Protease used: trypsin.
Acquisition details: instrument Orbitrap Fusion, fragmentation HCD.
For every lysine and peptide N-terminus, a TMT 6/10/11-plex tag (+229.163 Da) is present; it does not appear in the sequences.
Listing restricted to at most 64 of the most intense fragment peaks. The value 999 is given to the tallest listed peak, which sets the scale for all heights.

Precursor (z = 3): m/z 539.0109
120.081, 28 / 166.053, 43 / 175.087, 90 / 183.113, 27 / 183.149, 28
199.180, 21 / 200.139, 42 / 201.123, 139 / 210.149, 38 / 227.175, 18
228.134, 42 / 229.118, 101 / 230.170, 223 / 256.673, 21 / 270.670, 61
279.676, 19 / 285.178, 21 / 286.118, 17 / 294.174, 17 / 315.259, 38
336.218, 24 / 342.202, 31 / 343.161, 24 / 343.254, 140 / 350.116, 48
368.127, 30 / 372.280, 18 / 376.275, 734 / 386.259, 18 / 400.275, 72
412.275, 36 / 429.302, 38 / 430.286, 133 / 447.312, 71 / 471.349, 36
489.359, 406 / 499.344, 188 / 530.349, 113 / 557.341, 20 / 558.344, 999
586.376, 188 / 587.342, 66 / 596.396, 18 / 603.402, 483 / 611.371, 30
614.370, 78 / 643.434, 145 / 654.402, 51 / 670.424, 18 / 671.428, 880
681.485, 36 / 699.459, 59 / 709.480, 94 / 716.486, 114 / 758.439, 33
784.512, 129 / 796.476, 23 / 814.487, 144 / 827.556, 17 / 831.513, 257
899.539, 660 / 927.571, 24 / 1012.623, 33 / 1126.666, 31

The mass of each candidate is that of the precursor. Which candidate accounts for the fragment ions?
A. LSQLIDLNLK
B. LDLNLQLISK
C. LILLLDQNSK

Candidate A.

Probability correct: 0.99
Peak labels: b3 558.344, b4 671.428, y1 376.275, b6 899.539, y3 603.402, y2 489.359, y5 831.513, tag ion 230.170, y3-NH3 586.376, a4 643.434, y5-NH3 814.487, b1 343.254, int. ID-CO 201.123, b2 430.286, b5 784.512, y4 716.486, a3 530.349, int. ID 229.118, y4-NH3 699.459, b4-NH3 654.402, int. LN 228.134, int. LN-CO 200.139, a1 315.259, b2-H2O 412.275, y2-H2O 471.349, b7 1012.623, int. LID 342.202, b8 1126.666, y6-NH3 927.571, int. DLN 343.161, int. LI-CO 199.180, int. LI 227.175